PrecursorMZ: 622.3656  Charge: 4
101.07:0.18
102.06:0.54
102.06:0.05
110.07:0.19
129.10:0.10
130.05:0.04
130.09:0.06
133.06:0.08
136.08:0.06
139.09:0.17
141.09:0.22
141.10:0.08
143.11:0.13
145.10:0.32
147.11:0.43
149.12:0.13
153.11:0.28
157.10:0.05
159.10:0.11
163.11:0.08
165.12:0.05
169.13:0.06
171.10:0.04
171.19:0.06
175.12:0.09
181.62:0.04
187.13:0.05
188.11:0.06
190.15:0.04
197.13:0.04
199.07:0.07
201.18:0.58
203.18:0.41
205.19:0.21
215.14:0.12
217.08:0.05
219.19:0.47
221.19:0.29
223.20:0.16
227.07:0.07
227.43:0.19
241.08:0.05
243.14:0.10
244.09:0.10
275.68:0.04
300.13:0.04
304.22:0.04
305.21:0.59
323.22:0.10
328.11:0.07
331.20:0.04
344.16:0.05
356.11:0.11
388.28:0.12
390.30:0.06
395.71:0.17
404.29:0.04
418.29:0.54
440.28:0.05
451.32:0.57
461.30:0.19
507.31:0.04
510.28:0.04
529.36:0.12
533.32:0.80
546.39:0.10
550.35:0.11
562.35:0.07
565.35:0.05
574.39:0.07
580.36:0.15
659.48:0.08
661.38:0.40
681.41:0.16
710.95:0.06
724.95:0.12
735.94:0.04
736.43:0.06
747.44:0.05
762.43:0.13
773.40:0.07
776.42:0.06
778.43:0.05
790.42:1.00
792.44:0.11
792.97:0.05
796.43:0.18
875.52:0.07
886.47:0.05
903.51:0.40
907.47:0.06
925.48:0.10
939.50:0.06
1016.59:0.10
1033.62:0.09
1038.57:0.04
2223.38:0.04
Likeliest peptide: (itraq8)-LDQELLK(itraq8)LEDTEK(itraq8)
Assignment confidence: 99%
Runners-up: none
Modified residues: an iTRAQ 8-plex tag on the N-terminus, an iTRAQ 8-plex tag on K7 and an iTRAQ 8-plex tag on K13 | Cleavages seen: 12 of 12 | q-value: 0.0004
Peaks accounted for: imm(Q) (101.07), imm(E) (102.06), tag ion (305.21), a1 (390.30), b1 (418.29), y1 (451.32), b2 (533.32), y2-H2O (562.35), y2 (580.36), int LLK(itraq8) (659.48), b3 (661.38), y3 (681.41), b7++ (724.95), y7++ (735.94), a4 (762.43), b4-NH3 (773.40), y4-H2O (778.43), b4 (790.42), y4 (796.43), a5 (875.52), b5-NH3 (886.47), b5 (903.51), y5-H2O (907.47), y5 (925.48), b6 (1016.59), y6 (1038.57)

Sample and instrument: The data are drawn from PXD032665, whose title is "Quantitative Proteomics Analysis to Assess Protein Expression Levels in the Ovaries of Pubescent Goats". The sample material stems from Capra hircus. The sample: strain: Anhui white goat; material: ovary; itraq mix: prepubertal and pubertal ovaries. Protease used: trypsin. Mass spectrometer used: Q Exactive HF.